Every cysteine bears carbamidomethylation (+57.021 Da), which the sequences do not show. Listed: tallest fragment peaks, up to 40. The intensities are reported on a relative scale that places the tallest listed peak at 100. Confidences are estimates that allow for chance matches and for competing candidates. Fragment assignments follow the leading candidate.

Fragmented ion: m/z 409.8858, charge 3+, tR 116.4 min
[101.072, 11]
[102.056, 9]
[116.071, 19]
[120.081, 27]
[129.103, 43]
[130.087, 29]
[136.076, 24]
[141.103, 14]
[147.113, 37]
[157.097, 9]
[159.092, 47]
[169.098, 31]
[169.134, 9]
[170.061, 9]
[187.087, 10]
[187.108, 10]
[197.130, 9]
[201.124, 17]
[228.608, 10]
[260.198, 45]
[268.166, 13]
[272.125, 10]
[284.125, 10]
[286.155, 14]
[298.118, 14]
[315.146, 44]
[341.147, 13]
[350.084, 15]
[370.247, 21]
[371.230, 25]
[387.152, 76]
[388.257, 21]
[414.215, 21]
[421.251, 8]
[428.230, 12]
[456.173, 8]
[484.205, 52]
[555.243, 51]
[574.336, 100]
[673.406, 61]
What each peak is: 147.113 is y1+, 260.198 is y2+, 388.257 is y3+, 574.336 is y4+, 673.406 is y5+, 421.251 is y7++, 157.097 is b2+, 272.125 is b3+, 387.152 is b4+, 484.205 is b5+, 555.243 is b6+, 130.087 is y1-NH3+, 370.247 is y3-H2O+, 371.230 is y3-NH3+, 129.103 is a2+, 141.103 is int(PA-CO), 169.098 is int(PA), 268.166 is int(PAV), 284.125 is int(DPA), 286.155 is int(VW), 315.146 is int(WQ), 414.215 is int(VWQ), 428.230 is int(WQL), 101.072 is Imm-Q, 159.092 is Imm-W
Interpretation: VGDDPAVWQLK (confidence 0.99)
Modifications: none | Elemental formula: C56H86N14O17 | Monoisotopic mass: 1226.6295 Da | Precursor mass error: +4.9 ppm | Cleavages seen: 9 of 10 | Protein's organism: Homo sapiens | Residues the ladder does not order: V1-G2

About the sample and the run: Organism(s): Homo sapiens. Recorded for this sample: material: colorectal tissue, microdissected cells (FFPE); clinical group: adenoma. enzyme=trypsin. Fragmentation was done with HCD.